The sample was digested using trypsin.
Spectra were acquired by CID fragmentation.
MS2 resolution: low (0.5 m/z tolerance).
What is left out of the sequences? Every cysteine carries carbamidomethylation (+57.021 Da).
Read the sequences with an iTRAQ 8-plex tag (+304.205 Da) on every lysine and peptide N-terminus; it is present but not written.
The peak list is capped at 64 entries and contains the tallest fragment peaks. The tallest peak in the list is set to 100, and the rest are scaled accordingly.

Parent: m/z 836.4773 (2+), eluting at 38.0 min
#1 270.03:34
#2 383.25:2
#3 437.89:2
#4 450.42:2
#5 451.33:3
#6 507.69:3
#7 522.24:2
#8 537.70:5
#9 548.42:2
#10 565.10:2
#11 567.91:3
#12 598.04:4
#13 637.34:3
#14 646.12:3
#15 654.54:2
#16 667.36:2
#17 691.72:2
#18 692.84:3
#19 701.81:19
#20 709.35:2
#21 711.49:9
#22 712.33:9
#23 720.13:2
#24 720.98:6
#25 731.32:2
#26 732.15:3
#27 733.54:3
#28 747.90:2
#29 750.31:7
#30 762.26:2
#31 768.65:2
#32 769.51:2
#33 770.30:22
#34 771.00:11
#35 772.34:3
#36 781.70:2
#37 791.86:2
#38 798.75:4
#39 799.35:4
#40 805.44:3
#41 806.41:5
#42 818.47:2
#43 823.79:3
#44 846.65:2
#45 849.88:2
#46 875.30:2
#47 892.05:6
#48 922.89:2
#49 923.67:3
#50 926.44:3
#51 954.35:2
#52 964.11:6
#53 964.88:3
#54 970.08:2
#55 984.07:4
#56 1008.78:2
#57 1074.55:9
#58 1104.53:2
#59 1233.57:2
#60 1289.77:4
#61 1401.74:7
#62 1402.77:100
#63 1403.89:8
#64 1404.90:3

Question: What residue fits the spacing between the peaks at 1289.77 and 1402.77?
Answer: Gap of 113.00 observed, consistent with residue mass 113.08 for leucine or isoleucine (L/I).

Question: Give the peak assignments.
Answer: 270.03 is y3+ +PPG; 383.25 is y4+ +L; 711.49 is y7+ +ISQ; 1074.55 is b7+; 1289.77 is b9+ +SQ; 1402.77 is b10+ +L; 1403.89 is b10+ isotope

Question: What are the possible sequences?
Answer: ISEIVDISQLPPG
ID confidence: secure

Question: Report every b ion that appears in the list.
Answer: b7, b9 and b10.

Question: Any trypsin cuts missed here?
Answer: Zero missed sites.

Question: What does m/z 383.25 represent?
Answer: What appears at m/z 383.25 is y4+, namely the last 4 residues (LPPG), charge 1+.